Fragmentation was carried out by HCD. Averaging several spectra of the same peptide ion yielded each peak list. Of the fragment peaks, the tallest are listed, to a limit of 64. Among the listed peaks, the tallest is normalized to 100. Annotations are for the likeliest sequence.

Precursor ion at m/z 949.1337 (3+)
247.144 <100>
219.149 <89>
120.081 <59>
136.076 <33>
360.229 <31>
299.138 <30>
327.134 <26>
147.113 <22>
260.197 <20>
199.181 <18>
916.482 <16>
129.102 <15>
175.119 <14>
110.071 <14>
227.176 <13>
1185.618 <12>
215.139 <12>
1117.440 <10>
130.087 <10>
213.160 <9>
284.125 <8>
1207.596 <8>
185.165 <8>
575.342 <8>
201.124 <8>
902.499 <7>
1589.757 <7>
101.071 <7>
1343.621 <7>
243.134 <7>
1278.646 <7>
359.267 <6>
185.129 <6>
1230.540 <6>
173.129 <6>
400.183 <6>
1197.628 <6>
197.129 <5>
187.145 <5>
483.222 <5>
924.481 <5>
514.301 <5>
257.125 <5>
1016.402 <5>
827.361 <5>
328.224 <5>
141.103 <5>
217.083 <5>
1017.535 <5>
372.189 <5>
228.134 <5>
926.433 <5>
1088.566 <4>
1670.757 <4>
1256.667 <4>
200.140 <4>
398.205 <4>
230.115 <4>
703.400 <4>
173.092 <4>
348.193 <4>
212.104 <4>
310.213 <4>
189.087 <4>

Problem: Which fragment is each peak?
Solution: [(147.113, "y1 +K"), (260.197, "y2 +L"), (359.267, "y3 +V"), (575.342, "y5 +SE"), (703.400, "y6 +Q"), (902.499, "y8 +AQ"), (1017.535, "y9 +D"), (1088.566, "y10 +A"), (1185.618, "y11 +P"), (1256.667, "y12 +A"), (1670.757, "y15 +YND[Cation:Na]"), (247.144, "b2 +FV"), (360.229, "b3 +L"), (1589.757, "b15"), (129.102, "y1-H2O"), (130.087, "y1-NH3"), (219.149, "a2"), (173.092, "AT internal"), (173.129, "TV-CO internal"), (185.165, "VL-CO internal"), (187.145, "LT-CO internal"), (189.087, "TS internal"), (197.129, "LT-H2O internal"), (199.181, "LL-CO internal"), (201.124, "TV internal"), (212.104, "GAT-H2O internal"), (213.160, "VL internal"), (215.139, "LT internal"), (217.083, "SE internal"), (227.176, "LL internal"), (230.115, "GAT internal"), (257.125, "QQ internal"), (284.125, "PAD internal"), (310.213, "LLT-H2O internal"), (328.224, "LLT internal"), (483.222, "PADAQ internal"), (101.071, "imm. Q"), (120.081, "imm. F"), (136.076, "imm. Y")]

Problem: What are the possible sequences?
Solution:
- FVLLTSGATVADYNDAPADAQQSEVLK, carrying a sodium ion in place of a proton (+21.982 Da) at an undetermined site - confident

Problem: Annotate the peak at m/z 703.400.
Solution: That peak, m/z 703.400, is y6: the last 6 residues (QSEVLK), charge 1+.

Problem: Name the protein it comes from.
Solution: Isoleucine--tRNA ligase (ileS, P00956), residues 861 to 887.